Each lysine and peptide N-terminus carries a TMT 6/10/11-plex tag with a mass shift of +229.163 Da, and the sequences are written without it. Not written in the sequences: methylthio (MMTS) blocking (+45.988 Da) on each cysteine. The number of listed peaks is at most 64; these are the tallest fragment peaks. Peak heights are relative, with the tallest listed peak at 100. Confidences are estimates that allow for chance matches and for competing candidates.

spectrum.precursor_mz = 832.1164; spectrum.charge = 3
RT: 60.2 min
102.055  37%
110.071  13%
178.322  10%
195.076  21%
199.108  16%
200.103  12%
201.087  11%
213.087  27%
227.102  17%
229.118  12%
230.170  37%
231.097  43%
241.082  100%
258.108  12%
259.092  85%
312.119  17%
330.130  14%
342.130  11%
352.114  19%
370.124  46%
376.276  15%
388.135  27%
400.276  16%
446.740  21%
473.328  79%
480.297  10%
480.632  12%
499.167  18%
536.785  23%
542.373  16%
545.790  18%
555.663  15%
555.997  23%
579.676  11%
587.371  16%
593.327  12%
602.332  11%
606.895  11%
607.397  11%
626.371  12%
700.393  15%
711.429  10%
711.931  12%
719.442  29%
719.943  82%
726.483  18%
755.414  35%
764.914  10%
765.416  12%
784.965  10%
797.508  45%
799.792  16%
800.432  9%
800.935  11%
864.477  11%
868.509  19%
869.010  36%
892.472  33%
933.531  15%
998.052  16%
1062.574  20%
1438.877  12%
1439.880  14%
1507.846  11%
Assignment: VAPEEHPTLLT(ph)EAPLNPK [65%]; alternatively VAPEEHPT(ph)LLTEAPLNPK [30%]
These differ only in where the modification sits.
Measured neutral mass: 2493.327 Da
Labelled peaks, taking the likeliest candidate: 473.33 [y2]; 797.51 [y5]; 230.17 [intact tag]; 102.06 [imm. E]; 755.41 [b5]; 892.47 [b6]; 536.79 [b8-18(2+)]; 446.74 [b6(2+)]; 545.79 [b8(2+)]; 587.37 [y3]; 400.28 [b2]; 700.39 [b11-98(2+)]; 376.28 [y1]; 110.07 [imm. H]; 593.33 [b9-18(2+)]; 626.37 [b4]; 765.42 [b12-98(2+) 13C]; 800.94 [b13-98(2+) 13C]; 602.33 [b9(2+)]; 864.48 [a6]; 764.91 [b12-98(2+)]; 800.43 [b13-98(2+)]

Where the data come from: Sample origin: Mus musculus. The sample: strain: C57BL/6J; material: quadriceps muscle; extract: TiO2 phosphopeptide enrichment (acetyl-lysine flow-through); sex: female; mixed groups: young, aged, aged + Corylin, pooled reference. Digestion was done with trypsin. MS instrument: Orbitrap Fusion Lumos.